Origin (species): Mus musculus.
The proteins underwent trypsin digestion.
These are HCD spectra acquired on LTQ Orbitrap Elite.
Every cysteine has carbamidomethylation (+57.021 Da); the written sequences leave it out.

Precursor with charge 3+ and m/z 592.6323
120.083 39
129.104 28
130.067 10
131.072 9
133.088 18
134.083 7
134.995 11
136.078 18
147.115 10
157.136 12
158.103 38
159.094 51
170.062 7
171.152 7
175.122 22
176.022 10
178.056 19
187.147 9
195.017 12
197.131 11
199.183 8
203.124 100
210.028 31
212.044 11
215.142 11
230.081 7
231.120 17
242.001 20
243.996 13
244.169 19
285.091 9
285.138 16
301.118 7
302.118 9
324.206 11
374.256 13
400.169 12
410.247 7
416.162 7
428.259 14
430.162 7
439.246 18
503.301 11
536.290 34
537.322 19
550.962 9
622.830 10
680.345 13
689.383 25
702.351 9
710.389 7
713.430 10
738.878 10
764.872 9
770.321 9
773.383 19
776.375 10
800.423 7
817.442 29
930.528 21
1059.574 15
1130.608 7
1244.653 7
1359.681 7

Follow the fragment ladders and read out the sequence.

Precursor neutral mass is 1774.875 Da (m/z 592.6323, charge state 3+).

y ladder as read from the C-terminus, with water plus a proton (19.018) as the base:
y1 147.115: +128.097 = K
y3 374.256: +227.141 = maybe A + R, or L/I + N, or Q + V; order not shown
y4 503.301: +129.045 = E
y5 689.383: +186.082 = W
y6 817.442: +128.059 = Q
y7 930.528: +113.086 = L/I
y8 1059.574: +129.046 = E
y9 1130.608: +71.034 = A
y10 1244.653: +114.045 = N
y11 1359.681: +115.028 = D
Subtract the last y ion from the whole peptide (MH+): 416.20 = a stretch of undetermined residues

So far the sequence reads [416.20]DNAELQWE[227.141]K, with masses in place of the unread parts. Any L could be I.

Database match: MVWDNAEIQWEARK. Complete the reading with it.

416.20 = MVW (calculated 416.188)
227.141 = AR (calculated 227.138)
The whole peptide comes to 1774.846 Da, against 1774.875 measured.

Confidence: 0.90
Assignments:
147.115,y(1) +K
374.256,y(3) +AR
503.301,y(4) +E
689.383,y(5) +W
817.442,y(6) +Q
930.528,y(7) +I
1059.574,y(8) +E
1130.608,y(9) +A
1244.653,y(10) +N
622.830,y(10)(2+)
1359.681,y(11) +D
680.345,y(11)(2+)
773.383,y(12)(2+) +W
231.120,b(2) +MV
129.104,y(1)-18
800.423,y(6)-17
764.872,y(12)-17(2+)
203.124,a(2)
301.118,DNA internal
416.162,WDN internal
430.162,DNAE internal
159.094,Imm-W